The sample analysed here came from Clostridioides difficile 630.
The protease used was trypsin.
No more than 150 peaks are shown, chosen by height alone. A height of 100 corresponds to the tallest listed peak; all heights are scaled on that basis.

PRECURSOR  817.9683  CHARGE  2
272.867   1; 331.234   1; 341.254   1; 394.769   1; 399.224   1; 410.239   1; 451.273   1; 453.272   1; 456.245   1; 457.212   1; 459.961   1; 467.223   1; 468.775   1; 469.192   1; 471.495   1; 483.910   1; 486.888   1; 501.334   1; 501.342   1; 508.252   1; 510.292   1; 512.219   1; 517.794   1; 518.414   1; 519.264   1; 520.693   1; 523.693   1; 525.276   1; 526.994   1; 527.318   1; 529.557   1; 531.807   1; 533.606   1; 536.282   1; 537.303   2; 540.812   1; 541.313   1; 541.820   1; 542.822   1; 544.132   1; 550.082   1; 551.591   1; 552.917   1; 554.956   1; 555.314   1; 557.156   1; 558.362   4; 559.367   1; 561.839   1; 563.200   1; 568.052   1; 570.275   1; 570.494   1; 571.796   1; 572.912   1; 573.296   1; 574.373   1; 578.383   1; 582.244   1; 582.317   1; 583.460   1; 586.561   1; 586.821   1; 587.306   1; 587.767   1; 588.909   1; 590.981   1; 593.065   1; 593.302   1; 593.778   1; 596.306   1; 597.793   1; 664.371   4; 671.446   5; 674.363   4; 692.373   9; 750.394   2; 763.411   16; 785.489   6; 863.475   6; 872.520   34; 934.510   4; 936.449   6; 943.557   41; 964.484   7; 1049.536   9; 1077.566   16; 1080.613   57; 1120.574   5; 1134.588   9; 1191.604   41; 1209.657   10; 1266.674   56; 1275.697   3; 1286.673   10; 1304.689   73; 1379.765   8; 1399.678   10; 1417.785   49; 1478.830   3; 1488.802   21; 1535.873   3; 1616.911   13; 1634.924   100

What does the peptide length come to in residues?
The peptide has 17 residues.

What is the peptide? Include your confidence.
VGVLGEHASNLGGIIAK (0.99)

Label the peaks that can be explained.
ion	m/z
y3	331.234
int(VLGE)	399.224
y5	501.342
a6	527.318
y11-H2O++	531.807
b6-H2O	537.303
y11++	540.812
y11++ isotope	541.313
b6	555.314
y6	558.362
y6 isotope	559.367
b13-H2O++	587.306
b13++	596.306
y7	671.446
b7-H2O	674.363
b7	692.373
b8	763.411
y8	785.489
y9	872.520
y10	943.557
b10	964.484
b11	1077.566
y11	1080.613
b12	1134.588
b13	1191.604
y12	1209.657
y13	1266.674
b14-H2O	1286.673
b14	1304.689
y14	1379.765
b15	1417.785
y15	1478.830
b16	1488.802
precursor	1634.924

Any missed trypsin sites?
No, none.

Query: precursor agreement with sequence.
Error +4.2 ppm vs. calculated m/z 817.9649.

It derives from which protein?
Probable butyrate kinase (buk, Q18CK3), residues 101 to 117.